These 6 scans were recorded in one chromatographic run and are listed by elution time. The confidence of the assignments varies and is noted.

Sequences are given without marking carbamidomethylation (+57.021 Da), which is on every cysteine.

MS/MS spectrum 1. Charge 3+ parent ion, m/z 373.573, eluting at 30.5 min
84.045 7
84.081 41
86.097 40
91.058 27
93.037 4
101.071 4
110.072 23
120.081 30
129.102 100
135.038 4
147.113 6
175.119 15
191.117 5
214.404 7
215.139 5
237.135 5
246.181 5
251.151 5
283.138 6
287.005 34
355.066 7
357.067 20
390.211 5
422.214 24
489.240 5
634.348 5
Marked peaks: no ion series assigned
Candidate: no peptide assigned

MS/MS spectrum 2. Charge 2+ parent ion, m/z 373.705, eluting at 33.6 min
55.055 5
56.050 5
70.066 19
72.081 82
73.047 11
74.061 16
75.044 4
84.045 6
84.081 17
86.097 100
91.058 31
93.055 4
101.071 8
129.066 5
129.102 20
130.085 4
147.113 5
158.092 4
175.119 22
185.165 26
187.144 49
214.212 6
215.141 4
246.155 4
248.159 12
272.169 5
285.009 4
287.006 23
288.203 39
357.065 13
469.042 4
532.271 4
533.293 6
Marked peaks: no ion series assigned
Candidate: unassigned

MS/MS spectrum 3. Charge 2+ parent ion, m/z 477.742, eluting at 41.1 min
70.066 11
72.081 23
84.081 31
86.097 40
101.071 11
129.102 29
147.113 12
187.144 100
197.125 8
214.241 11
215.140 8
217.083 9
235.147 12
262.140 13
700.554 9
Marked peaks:
187.144  a2
86.097  imm(L/I)
84.081  imm(K-NH3)
129.102  y1-H2O
72.081  imm(V)
262.140  y2
147.113  y1
217.083  internal TD
215.140  b2
197.125  b2-H2O
Candidate: TLTDVYDK, 65%

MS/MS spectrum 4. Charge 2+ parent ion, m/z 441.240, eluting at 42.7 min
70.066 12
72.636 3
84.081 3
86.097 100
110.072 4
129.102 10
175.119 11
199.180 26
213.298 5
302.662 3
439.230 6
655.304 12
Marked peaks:
86.097  imm(L/I)
199.180  a2
655.304  y5
175.119  y1
439.230  y3
Candidate: LITDYTR, 65%

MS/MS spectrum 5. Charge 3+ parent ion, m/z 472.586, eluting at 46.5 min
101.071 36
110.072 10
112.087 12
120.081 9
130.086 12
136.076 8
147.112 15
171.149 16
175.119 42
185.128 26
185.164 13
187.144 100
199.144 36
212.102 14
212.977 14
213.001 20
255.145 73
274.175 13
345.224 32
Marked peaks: no ion series assigned
Candidate: unidentified

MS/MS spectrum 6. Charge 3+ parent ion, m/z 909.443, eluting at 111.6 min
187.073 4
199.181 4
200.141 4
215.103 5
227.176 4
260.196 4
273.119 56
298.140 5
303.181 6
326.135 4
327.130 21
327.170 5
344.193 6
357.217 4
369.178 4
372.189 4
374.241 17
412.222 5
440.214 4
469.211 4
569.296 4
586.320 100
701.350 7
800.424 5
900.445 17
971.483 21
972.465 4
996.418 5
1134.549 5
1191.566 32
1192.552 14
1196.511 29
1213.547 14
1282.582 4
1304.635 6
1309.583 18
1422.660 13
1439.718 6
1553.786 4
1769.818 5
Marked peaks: no ion series assigned
Candidate: no reliable match

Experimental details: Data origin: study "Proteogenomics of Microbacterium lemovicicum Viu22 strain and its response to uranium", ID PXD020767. This sample is of Microbacterium sp. LEw-1055 origin. Shotgun proteomics of the bacterium Microbacterium lemovicicum Viu22 exposed to 10 µM uranyl nitrate versus an untreated control, sampled at 30 min, 4 h and 24 h. Proteins were identified against a database derived from the strain's complete genome. Conditions of this sample: strain: Viu22. enzyme=trypsin. Spectra were acquired on Q Exactive HF.